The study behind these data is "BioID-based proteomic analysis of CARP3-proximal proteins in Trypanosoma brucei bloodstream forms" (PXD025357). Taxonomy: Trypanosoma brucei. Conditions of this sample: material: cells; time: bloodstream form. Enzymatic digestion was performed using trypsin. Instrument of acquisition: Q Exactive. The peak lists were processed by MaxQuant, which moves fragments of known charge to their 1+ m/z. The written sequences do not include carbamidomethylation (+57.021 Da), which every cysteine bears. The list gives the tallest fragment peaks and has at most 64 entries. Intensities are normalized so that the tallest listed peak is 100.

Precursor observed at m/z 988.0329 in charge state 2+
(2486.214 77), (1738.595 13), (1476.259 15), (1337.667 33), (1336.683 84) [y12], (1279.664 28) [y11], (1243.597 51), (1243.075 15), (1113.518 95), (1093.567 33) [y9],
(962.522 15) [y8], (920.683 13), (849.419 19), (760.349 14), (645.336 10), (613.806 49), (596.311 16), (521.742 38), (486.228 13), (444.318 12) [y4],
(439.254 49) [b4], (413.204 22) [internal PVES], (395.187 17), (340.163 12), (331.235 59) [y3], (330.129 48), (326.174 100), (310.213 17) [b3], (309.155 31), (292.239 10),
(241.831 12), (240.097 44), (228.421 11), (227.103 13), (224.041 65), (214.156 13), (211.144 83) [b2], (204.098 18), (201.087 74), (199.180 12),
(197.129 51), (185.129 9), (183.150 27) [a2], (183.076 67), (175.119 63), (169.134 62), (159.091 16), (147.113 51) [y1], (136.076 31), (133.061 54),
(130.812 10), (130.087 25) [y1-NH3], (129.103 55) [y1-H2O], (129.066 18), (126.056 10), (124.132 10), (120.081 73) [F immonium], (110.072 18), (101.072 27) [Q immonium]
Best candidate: IPVESLGSVMNQFEIAIK
Estimated confidence: 99%
Other possibilities: none close
PTMs: none
Elemental formula: C89H147N21O27S
Precursor error: +0.8 ppm
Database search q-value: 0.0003
Protein match: Uncharacterized protein (Tb06.30P15.360, Q586H9)
Protein's organism: Trypanosoma brucei